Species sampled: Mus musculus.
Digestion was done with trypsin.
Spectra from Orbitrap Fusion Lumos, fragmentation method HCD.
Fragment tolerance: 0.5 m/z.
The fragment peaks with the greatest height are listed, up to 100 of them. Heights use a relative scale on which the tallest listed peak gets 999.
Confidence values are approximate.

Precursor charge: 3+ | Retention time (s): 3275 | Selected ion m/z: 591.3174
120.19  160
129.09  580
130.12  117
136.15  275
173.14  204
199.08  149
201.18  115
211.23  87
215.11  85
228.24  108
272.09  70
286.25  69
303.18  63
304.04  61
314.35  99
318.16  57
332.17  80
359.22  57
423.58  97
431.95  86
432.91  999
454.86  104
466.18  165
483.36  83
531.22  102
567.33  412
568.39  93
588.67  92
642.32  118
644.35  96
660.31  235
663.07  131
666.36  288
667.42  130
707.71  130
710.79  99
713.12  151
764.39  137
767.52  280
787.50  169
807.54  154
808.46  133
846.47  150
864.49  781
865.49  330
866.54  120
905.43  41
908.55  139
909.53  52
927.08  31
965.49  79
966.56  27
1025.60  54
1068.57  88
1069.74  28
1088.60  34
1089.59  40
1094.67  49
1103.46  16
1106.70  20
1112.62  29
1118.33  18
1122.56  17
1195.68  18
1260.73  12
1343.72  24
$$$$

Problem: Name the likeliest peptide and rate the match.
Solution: KVPSFTFTPTVTYQR 0.99

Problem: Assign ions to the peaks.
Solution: 120.19 (immonium F), 136.15 (immonium Y), 211.23 (b2-NH3), 228.24 (b2), 286.25 (y2-NH3), 303.18 (y2), 432.91 (y7++), 454.86 (b8++), 466.18 (y3), 483.36 (y8++), 567.33 (y4), 568.39 (y4 iso1), 642.32 (b6-H2O), 660.31 (b6), 666.36 (y5), 667.42 (y5 iso1), 767.52 (y6), 807.54 (b7), 846.47 (y7-H2O), 864.49 (y7), 865.49 (y7 iso1), 908.55 (b8), 909.53 (b8 iso1), 965.49 (y8), 966.56 (y8 iso1), 1088.60 (b10-H2O), 1089.59 (b10-NH3), 1094.67 (y9-H2O), 1106.70 (b10), 1112.62 (y9), 1195.68 (y10-H2O), 1343.72 (y11-NH3)

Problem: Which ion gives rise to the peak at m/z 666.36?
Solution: Peak m/z 666.36 -> y5: the last 5 residues (VTYQR), charge 1+.